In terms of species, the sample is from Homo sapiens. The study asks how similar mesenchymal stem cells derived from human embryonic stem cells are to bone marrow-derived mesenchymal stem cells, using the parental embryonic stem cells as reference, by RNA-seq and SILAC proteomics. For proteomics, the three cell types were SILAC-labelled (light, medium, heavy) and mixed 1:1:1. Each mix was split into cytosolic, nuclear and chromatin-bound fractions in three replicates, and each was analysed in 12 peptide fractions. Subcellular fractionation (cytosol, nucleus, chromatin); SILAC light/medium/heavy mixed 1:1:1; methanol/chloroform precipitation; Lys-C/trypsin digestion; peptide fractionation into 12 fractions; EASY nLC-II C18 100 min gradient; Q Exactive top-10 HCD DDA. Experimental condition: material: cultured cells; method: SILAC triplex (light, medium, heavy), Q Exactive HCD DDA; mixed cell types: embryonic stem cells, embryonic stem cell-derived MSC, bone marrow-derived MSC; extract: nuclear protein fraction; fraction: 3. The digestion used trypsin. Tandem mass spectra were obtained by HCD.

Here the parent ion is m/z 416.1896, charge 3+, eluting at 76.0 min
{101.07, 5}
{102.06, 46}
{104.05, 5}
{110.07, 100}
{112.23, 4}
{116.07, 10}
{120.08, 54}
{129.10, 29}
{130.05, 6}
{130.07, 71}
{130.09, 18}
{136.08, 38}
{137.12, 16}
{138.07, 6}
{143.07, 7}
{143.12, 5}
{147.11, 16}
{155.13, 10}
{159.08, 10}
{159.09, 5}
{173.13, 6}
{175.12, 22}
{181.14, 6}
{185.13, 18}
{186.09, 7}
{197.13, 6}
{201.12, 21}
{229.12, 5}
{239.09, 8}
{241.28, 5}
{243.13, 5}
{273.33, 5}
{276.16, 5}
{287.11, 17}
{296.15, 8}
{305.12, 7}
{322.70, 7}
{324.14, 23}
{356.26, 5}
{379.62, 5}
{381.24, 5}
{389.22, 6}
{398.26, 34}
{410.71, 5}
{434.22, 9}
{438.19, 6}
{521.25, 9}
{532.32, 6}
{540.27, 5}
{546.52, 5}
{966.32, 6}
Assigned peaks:
102.06 immonium E
110.07 immonium H
129.10 y1-H2O
130.07 y2-NH3++
130.09 y1-NH3
147.11 y1
159.09 immonium W
276.16 y2
296.15 a2
324.14 b2
434.22 y4
521.25 y5
Call: HWWTDSSAEK - almost certain, 99%
Monoisotopic mass: 1245.5415 Da
Error: +4.4 ppm
Intensity explained: 45%
Backbone bonds with an ion: 5 of 9
From protein: Collagen alpha-1(III) chain (COL3A1, P02461)
Order not fixed by the main ion series: H1-W2, W3-D5, S7-A8